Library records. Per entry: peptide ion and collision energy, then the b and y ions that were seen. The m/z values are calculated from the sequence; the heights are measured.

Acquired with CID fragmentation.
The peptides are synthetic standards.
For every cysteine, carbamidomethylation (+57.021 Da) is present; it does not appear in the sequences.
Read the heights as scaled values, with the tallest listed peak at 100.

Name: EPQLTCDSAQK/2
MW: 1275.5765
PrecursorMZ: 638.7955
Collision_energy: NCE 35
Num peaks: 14
275.171 7 y2
346.208 6 y3
405.177 2 y7(2+)
433.241 14 y4
468.245 2 b4
525.748 16 y9(2+)
548.267 22 y5
574.274 1 y10(2+)
708.298 89 y6
809.346 100 y7
844.351 2 b7
922.430 23 y8
1050.488 2 y9
1130.478 1 b10

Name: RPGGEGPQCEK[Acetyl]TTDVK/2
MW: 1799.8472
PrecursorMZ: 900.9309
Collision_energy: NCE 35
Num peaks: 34
254.161 5 b2
361.208 3 y3
462.256 6 y4
470.209 6 b9(2+)
497.247 19 b5
534.730 2 b10(2+)
554.268 7 b6
563.304 9 y5
619.783 23 b11(2+)
624.300 2 y10(2+)
652.811 2 y11(2+)
670.307 21 b12(2+)
717.332 2 y12(2+)
720.830 9 b13(2+)
733.409 17 y6
774.354 4 y14(2+)
778.344 34 b14(2+)
779.379 23 b8
822.880 2 y15(2+)
827.878 35 b15(2+)
862.452 7 y7
939.410 12 b9
1022.482 6 y8
1068.453 26 b10
1238.558 31 b11
1247.594 1 y10
1304.615 13 y11
1339.606 14 b12
1440.654 8 b13
1490.679 4 y13
1547.701 28 y14
1555.681 100 b14
1644.753 3 y15
1654.749 9 b15

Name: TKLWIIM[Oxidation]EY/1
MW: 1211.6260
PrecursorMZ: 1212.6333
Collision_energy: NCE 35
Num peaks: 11
458.159 7 y3
529.313 16 b4
571.243 10 y4
642.397 58 b5
684.327 6 y5
755.481 88 b6
870.407 21 y6
902.517 38 b7
983.491 8 y7
1031.559 100 b8
1111.586 2 y8

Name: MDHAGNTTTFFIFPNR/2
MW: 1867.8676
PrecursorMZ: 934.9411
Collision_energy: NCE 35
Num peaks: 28
384.134 10 b3
386.215 36 y3
455.171 11 b4
512.192 6 b5
533.283 75 y4
571.803 11 y9(2+)
626.235 11 b6
646.367 22 y5
727.283 11 b7
790.864 1 b14(2+)
793.436 36 y6
811.907 100 y14(2+)
828.331 9 b8
847.885 2 b15(2+)
869.421 9 y15(2+)
940.504 14 y7
1041.552 28 y8
1076.447 16 b10
1142.599 28 y9
1223.515 20 b11
1243.647 25 y10
1336.599 88 b12
1357.690 14 y11
1414.711 64 y12
1483.667 58 b13
1485.749 32 y13
1580.720 1 b14
1694.763 4 b15

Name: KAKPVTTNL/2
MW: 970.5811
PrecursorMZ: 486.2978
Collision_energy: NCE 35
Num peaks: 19
200.139 24 b2
213.147 1 b4(2+)
246.145 29 y2
328.234 39 b3
347.193 15 y3
363.729 7 b7(2+)
386.732 5 y7(2+)
420.751 100 b8(2+)
422.250 25 y8(2+)
425.287 5 b4
448.240 22 y4
524.355 35 b5
547.309 2 y5
625.403 21 b6
644.361 76 y6
726.451 49 b7
772.456 20 y7
840.494 8 b8
843.493 59 y8

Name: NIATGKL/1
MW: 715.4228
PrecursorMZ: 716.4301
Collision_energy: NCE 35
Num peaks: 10
228.134 28 b2
260.197 20 y2
299.171 32 b3
317.218 26 y3
400.219 46 b4
418.266 65 y4
457.241 30 b5
489.303 100 y5
585.336 48 b6
602.387 16 y6

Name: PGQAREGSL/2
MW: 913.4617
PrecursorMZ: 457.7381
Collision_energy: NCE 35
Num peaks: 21
132.102 2 y1
155.081 19 b2
219.134 12 y2
255.643 11 b5(2+)
276.155 3 y3
283.140 44 b3
320.164 12 b6(2+)
348.675 11 b7(2+)
354.177 14 b4
380.701 18 y7(2+)
392.191 54 b8(2+)
405.198 12 y4
409.212 3 y8(2+)
510.278 24 b5
561.299 36 y5
632.336 92 y6
639.321 14 b6
696.342 17 b7
760.395 64 y7
783.374 16 b8
817.416 100 y8

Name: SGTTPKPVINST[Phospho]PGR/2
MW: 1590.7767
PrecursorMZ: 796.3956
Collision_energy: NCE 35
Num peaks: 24
329.193 100 y3
412.687 6 y7(2+)
510.207 4 y4
510.747 2 y9(2+)
572.304 4 b6
574.795 8 y10(2+)
597.239 4 y5
623.321 33 y11(2+)
673.845 9 y12(2+)
680.829 1 b13(2+)
709.340 1 b14(2+)
711.282 11 y6
724.369 9 y13(2+)
768.425 5 b8
824.366 6 y7
881.509 5 b9
923.435 4 y8
995.552 6 b10
1020.487 43 y9
1082.584 4 b11
1148.582 13 y10
1245.635 10 y11
1263.598 13 b12
1417.672 2 b14

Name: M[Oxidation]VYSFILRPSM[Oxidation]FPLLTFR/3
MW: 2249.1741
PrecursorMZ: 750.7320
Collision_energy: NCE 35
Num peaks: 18
247.111 4 b2
410.174 8 b3
497.206 5 b4
513.776 7 b8(2+)
612.826 9 y10(2+)
644.275 1 b5
679.336 2 b11(2+)
690.876 22 y11(2+)
746.456 1 y6
803.961 22 y13(2+)
870.443 3 b7
877.495 21 y14(2+)
893.524 1 y7
921.011 48 y15(2+)
1002.542 100 y16(2+)
1026.544 5 b8
1052.077 4 y17(2+)
1224.645 5 y10

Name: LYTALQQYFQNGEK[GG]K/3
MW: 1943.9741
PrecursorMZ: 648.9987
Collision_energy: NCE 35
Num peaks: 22
259.650 1 y3(2+)
277.155 13 b2
378.202 5 b3
389.251 7 y2
449.239 1 b4
482.746 9 y7(2+)
518.293 3 y3
562.324 3 b5
564.278 8 y8(2+)
575.315 8 y4
689.358 14 y5
690.382 6 b6
692.336 11 y10(2+)
748.878 15 y11(2+)
784.397 22 y12(2+)
817.416 8 y6
818.441 5 b7
834.921 100 y13(2+)
899.942 2 b14(2+)
916.452 8 y14(2+)
964.485 6 y7
981.504 2 b8